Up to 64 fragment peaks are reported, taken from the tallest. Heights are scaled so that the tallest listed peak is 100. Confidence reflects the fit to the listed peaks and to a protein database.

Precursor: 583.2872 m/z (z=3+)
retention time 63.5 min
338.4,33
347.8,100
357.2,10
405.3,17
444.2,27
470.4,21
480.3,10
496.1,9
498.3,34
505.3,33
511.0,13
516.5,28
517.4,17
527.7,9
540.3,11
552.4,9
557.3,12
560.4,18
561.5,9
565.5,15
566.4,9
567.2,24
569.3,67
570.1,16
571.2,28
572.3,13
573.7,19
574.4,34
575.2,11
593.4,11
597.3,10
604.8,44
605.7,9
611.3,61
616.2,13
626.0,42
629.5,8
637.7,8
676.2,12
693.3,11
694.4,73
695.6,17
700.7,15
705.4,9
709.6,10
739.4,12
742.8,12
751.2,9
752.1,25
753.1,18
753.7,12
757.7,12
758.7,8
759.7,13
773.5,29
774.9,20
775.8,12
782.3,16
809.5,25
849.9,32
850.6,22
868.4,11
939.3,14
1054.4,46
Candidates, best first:
- ALEALIQEADPGSDYR: high, 99%
Precursor error: -1.5 ppm
Neutral mass: 1746.840 Da
Peaks accounted for:
- 347.8: y6++
- 694.4: y6+
- 569.3: y10++
- 611.3: b6+
- 1054.4: b10+
- 604.8: b12++
- 626.0: y11++
- 498.3: b5+
- 338.4: y2+
- 505.3: y9++
- 809.5: y7+
- 470.4: b9++ or a5+
- 695.6: y6+ M+1
- 782.3: y14++
- 739.4: b7+
- 593.4: b6-H2O+
- 868.4: b8+
- 540.3: y4+
- 597.3: y5+
- 480.3: b5-H2O+

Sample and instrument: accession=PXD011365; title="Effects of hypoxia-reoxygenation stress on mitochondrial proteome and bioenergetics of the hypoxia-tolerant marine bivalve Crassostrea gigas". This sample is of Magallana gigas origin. The protease used was trypsin. Peptide fragmentation: CID. MS2 resolution: low (0.5 m/z tolerance).